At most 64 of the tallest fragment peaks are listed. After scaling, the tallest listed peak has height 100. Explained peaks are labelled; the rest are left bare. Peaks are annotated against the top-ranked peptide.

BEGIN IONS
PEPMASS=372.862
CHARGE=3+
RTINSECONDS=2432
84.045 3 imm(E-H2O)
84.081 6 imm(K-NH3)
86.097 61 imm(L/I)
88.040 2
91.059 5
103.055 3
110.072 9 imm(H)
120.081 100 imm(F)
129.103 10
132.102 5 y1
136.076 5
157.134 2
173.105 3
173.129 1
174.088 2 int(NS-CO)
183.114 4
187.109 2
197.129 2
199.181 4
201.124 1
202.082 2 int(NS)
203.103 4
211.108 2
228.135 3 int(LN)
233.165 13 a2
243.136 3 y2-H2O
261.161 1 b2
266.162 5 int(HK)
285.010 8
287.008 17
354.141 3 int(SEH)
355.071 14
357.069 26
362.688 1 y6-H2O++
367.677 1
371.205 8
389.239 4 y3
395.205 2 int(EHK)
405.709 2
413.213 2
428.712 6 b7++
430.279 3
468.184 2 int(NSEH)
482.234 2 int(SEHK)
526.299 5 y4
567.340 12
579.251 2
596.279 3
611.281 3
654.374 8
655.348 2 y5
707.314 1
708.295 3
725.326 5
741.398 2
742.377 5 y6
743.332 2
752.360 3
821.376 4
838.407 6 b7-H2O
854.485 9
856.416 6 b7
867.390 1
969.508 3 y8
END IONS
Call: FLNSEHKEI (0.99)
Mods: none
Calculated monoisotopic mass: 1115.5611 Da
Bonds covered: 8 of 8
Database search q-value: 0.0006
From protein: Serine/threonine-protein kinase mTOR (MTOR, P42345)
Residues: 610-618
Residues whose order the peaks leave open: none

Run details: The sample comes from Homo sapiens. Sample details: extract: MHC class I immunoprecipitated peptides. These are peptides measured without any protease digest. Data were collected on orbitrap.